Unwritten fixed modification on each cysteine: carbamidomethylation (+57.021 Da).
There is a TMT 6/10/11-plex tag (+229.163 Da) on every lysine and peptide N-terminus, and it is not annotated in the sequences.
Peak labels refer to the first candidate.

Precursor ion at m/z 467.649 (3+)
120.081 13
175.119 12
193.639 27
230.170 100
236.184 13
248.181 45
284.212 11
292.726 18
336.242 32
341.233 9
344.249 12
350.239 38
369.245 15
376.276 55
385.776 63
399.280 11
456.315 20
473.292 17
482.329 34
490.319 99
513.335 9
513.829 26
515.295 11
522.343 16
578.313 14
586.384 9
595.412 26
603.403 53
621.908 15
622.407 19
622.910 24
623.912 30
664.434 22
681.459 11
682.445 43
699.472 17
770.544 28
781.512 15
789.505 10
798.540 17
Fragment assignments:
376.276  y1+ +K
490.319  y2+ +N
603.403  y3+ +L
789.505  y5+ +SV
193.639  b1++ +R
699.472  b4+ +LIS
350.239  b4++
798.540  b5+ +V
456.315  b6++ +L
513.335  b7++ +N
473.292  y2-NH3+
482.329  b2-NH3+
595.412  b3-NH3+
681.459  b4-H2O+
682.445  b4-NH3+
341.233  b4-H2O++
781.512  b5-NH3+
770.544  a5+
230.170  intact tag
Match: RLISVLNK
Match probability: 0.99
Modified residues: only the fixed ones; Formula: C58[13C]8H119N15[15N]2O15; Monoisotopic mass: 1399.9281 Da; Intensity explained: 59%; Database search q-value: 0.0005; Protein match: HBS1-like protein (HBS1L, Q9Y450); Taxon: Homo sapiens

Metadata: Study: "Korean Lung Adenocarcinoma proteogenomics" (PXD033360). Taxonomy: Homo sapiens. Sample conditions: material: lung tissue; clinical group: never-smoker lung adenocarcinoma without EGFR or ALK alteration; extract: tryptic peptides, high-pH reversed-phase fraction, global proteome; fraction: 7. For digestion, trypsin was used. How were the spectra acquired? On Q Exactive, using HCD.